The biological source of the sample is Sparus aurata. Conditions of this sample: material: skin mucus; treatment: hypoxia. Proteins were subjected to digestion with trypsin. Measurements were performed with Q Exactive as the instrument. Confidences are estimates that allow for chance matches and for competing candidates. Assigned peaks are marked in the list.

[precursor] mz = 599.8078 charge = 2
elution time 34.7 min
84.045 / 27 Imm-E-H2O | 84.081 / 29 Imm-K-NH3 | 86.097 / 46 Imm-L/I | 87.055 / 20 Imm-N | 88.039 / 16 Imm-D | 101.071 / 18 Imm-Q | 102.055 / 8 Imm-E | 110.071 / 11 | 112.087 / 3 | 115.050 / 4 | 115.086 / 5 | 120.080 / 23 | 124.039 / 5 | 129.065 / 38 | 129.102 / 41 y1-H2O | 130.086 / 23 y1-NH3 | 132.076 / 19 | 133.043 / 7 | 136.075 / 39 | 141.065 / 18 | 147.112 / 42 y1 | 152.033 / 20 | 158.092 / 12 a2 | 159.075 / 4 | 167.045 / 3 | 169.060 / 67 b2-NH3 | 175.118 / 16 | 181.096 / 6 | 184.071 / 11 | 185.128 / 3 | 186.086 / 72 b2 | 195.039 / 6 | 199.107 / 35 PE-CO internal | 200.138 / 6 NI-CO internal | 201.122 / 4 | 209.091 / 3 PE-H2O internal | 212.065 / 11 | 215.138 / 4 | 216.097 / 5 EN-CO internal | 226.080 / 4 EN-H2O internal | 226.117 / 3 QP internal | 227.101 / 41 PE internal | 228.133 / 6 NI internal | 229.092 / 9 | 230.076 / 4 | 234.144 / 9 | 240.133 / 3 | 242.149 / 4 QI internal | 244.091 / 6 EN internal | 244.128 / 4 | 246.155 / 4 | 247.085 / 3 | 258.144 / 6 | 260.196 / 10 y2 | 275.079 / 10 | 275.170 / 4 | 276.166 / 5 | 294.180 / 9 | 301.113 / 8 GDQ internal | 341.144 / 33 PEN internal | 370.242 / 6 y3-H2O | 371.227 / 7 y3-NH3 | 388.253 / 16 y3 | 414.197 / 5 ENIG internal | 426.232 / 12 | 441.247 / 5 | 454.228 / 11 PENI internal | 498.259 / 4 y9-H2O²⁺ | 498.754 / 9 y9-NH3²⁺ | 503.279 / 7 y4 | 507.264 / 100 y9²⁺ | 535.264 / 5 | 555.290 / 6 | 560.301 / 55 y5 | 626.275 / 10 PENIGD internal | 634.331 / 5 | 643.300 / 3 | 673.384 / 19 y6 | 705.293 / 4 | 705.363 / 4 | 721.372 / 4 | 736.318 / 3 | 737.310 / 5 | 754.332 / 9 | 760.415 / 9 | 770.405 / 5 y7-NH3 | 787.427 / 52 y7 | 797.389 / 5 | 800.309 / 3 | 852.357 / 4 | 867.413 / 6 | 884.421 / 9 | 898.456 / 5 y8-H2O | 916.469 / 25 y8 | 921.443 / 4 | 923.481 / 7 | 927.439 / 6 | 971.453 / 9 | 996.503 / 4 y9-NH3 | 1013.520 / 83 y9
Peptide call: GQPENIGDQIK
Certainty: 99%
Chemical formula: C50H83N15O19
Mass error: +1.7 ppm
Cleavages seen: 9 of 10
Precursor neutral mass: 1197.601 Da
Order not shown by the fragments: G1-Q2
Probably co-isolated: YNDTAVMAASR, 2+, precursor 599.78. Ions: y1 175.118, y5 535.264, y6 634.331, y7 705.363, y9 921.443